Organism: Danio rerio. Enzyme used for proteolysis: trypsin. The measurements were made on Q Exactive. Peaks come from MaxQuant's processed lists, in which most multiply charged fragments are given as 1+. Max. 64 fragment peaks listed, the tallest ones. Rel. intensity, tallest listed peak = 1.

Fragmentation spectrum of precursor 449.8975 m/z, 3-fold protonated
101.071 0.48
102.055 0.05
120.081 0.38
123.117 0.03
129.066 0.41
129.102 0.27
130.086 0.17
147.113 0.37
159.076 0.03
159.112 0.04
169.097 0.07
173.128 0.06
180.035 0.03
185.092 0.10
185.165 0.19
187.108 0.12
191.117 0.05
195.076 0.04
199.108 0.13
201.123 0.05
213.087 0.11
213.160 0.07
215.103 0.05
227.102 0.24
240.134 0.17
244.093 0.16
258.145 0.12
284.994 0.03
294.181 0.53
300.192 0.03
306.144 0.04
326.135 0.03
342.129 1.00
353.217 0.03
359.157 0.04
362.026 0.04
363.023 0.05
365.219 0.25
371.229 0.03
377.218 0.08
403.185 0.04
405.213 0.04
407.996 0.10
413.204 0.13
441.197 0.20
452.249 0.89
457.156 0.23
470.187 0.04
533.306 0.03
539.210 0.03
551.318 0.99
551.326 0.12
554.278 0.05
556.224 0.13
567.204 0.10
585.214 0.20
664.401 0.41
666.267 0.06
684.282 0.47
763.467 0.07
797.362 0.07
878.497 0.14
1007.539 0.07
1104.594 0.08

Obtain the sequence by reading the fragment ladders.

The uncharged mass of the precursor at m/z 449.8975 (3+) is 1346.671 Da.

y series, C-terminal end first, starting from the mass of water plus a proton (19.018):
y1 147.113: +128.095 = K
y2 294.181: +147.068 = F
y3 365.219: +71.038 = A
y4 452.249: +87.030 = S
y5 551.318: +99.069 = V
y6 664.401: +113.083 = L/I
y7 763.467: +99.066 = V
y8 878.497: +115.030 = D
y9 1007.539: +129.042 = E
y10 1104.594: +97.055 = P
Gap between the last y ion and the whole peptide (MH+): 243.08 = maybe D + Q, or E + N, or G + W; order not shown

In the b series, reading runs from the N-terminus and begins at a proton (1.007):
b(n) 129.066: +128.059 = maybe Q, or A + G; order not shown
b(n) 244.093: +115.027 = D
b(n) 470.187: +226.094 = maybe E + P; order not shown
b(n) 585.214: +115.027 = D
b(n) 684.282: +99.068 = V
b(n) 797.362: +113.080 = L/I

Together the steps give {128.059}DPEDVLVSAFK, with each open stretch written as its mass. Read L as L or I.

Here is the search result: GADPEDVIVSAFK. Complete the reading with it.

GA weighs 128.059, for the gap of 128.059.
The peptide's calculated mass is 1346.672 Da.

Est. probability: 0.99
Peaks accounted for: 342.129 = internal DPE; 551.318 = y5; 452.249 = y4; 294.181 = y2; 101.071 = a2; 684.282 = b7; 129.066 = b2; 664.401 = y6; 120.081 = imm. F; 147.113 = y1; 129.102 = y1-H2O; 365.219 = y3; 227.102 = internal PE; 457.156 = internal DPED; 441.197 = internal PEDV; 585.214 = b6; 185.165 = internal VI-CO; 130.086 = y1-NH3; 240.134 = internal VSA-H2O; 244.093 = b3; 878.497 = y8; 199.108 = internal PE-CO; 187.108 = internal VS; 258.145 = internal VSA; 213.087 = internal DP; 567.204 = b6-H2O; 185.092 = internal DP-CO; 1104.594 = y10; 213.160 = internal VI; 797.362 = b8; 1007.539 = y9; 169.097 = internal VS-H2O; 763.467 = y7; 666.267 = b7-H2O; 102.055 = imm. E; 554.278 = internal PEDVI; 215.103 = internal DV; 470.187 = b5; 306.144 = internal SAF; 405.213 = internal VSAF; 159.112 = internal VS-CO; 159.076 = internal SA; 533.306 = y5-H2O; 371.229 = internal IVSA; 300.192 = internal IVS